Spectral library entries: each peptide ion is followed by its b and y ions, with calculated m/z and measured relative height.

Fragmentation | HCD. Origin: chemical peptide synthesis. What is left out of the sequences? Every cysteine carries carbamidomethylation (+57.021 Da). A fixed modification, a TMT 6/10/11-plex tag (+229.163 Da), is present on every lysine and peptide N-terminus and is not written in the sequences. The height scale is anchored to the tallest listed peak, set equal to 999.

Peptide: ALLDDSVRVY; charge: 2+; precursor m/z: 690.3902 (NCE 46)
182.081 | 110 [y1]
281.150 | 80 [y2]
301.207 | 829 [b1]
414.291 | 809 [b2]
437.251 | 120 [y3]
527.375 | 360 [b3]
536.319 | 130 [y4]
550.319 | 40 [b8++]
623.351 | 789 [y5]
642.402 | 579 [b4]
738.378 | 400 [y6]
757.429 | 999 [b5]
844.461 | 420 [b6]
853.405 | 70 [y7]
943.530 | 90 [b7]
966.489 | 60 [y8]
1079.573 | 30 [y9]

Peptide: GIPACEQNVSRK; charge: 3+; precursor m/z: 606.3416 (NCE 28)
266.692 | 10 [y2++]
287.192 | 340 [b1]
310.208 | 10 [y3++]
359.742 | 30 [y4++]
376.276 | 250 [y1]
400.276 | 529 [b2]
416.764 | 20 [y5++]
480.793 | 210 [y6++]
497.328 | 10 [b3]
545.314 | 30 [y7++]
568.366 | 250 [b4]
619.409 | 30 [y3]
625.330 | 50 [y8++]
660.848 | 50 [y9++]
709.375 | 999 [y10++]
718.477 | 20 [y4]
721.375 | 60 [b11++]
728.396 | 120 [b5]
765.917 | 40 [y11++]
857.439 | 150 [b6]
960.579 | 30 [y6]
985.497 | 40 [b7]
1089.621 | 20 [y7]
1099.540 | 40 [b8]
1198.609 | 20 [b9]
1249.652 | 40 [y8]
1320.689 | 30 [y9]
1417.742 | 80 [y10]

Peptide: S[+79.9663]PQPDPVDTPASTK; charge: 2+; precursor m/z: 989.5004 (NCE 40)
376.276 | 689 [y1]
397.169 | 689 [b1]
477.323 | 290 [y2]
564.355 | 370 [y3]
622.280 | 200 [b3]
635.393 | 80 [y4]
732.445 | 999 [y5]
833.493 | 539 [y6]
834.360 | 120 [b5]
948.520 | 200 [y7]
1144.641 | 539 [y9]
1356.721 | 120 [y11]
1581.832 | 40 [y13]

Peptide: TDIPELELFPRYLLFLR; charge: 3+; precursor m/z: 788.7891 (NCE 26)
175.119 | 739 [y1]
288.203 | 40 [y2]
331.218 | 120 [b1]
435.271 | 40 [y3]
446.245 | 939 [b2]
539.332 | 110 [y8++]
548.355 | 40 [y4]
559.329 | 529 [b3]
612.866 | 60 [y9++]
656.382 | 20 [b4]
661.440 | 40 [y5]
669.408 | 999 [y10++]
733.930 | 20 [y11++]
770.932 | 80 [b11++]
785.424 | 569 [b5]
790.472 | 669 [y12++]
824.503 | 90 [y6]
852.464 | 40 [b12++]
854.993 | 30 [y13++]
898.508 | 140 [b6]
903.519 | 430 [y14++]
909.006 | 170 [b13++]
960.061 | 819 [y15++]
965.548 | 320 [b14++]
1017.575 | 190 [y16++]
1027.551 | 649 [b7]
1039.082 | 420 [b15++]
1077.657 | 20 [y8]
1095.624 | 470 [b16++]
1140.635 | 140 [b8]
1287.703 | 90 [b9]

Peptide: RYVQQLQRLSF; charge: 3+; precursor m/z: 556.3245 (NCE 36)
166.086 | 666 [y1]
193.639 | 333 [b1++]
253.118 | 479 [y2]
275.171 | 104 [b2++]
324.705 | 62 [b3++]
386.271 | 104 [b1]
388.734 | 354 [b4++]
452.764 | 999 [b5++]
509.306 | 833 [b6++]
522.303 | 250 [y4]
573.335 | 978 [b7++]
648.403 | 250 [b3]
650.362 | 833 [y5]
651.386 | 250 [b8++]
751.444 | 62 [b10++]
763.446 | 978 [y6]
776.462 | 250 [b4]
891.505 | 770 [y7]
904.520 | 187 [b5]
1017.604 | 125 [b6]
1019.563 | 270 [y8]
1118.632 | 187 [y9]
1281.695 | 125 [y10]